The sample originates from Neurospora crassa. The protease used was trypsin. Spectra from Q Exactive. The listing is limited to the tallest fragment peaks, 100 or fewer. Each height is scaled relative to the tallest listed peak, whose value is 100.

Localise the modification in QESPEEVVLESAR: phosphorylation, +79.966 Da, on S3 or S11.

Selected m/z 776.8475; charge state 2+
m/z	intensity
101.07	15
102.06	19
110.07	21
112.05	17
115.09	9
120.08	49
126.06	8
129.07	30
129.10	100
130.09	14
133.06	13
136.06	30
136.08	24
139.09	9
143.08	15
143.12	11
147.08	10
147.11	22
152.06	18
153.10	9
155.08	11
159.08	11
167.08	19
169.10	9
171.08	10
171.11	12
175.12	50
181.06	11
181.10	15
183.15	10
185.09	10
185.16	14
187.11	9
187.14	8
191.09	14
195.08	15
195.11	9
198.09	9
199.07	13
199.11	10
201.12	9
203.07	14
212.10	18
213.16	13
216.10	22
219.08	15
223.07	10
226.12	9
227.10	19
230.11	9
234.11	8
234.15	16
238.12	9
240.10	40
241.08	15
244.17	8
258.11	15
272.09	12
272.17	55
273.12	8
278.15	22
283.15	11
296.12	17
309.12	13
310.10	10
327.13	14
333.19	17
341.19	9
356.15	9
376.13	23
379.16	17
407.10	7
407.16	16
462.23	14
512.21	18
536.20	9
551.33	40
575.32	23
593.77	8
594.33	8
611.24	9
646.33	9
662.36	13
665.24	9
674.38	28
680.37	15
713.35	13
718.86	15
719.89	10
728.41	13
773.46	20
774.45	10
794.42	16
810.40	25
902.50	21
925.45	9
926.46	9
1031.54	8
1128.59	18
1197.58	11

Supporting ion data: y_5 at 575.32, y_6 at 674.38 and y_8 at 902.50. Fit: S3, not S11. The peptide is QES[+79.9663]PEEVVLESAR, with the modification on S3.

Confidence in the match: near certain
Annotated peaks: a_1 = 101.07, Imm-E = 102.06, y_1 = 175.12, a_2 = 230.11, b_2-H2O = 240.10, b_2-NH3 = 241.08, b_2 = 258.11, b_3-H3PO4 = 327.13, y_3 = 333.19, b_3-H2O = 407.10, y_4 = 462.23, y_5 = 575.32, y_6 = 674.38, y_7 = 773.46, y_8 = 902.50, y_9 = 1031.54, y_10 = 1128.59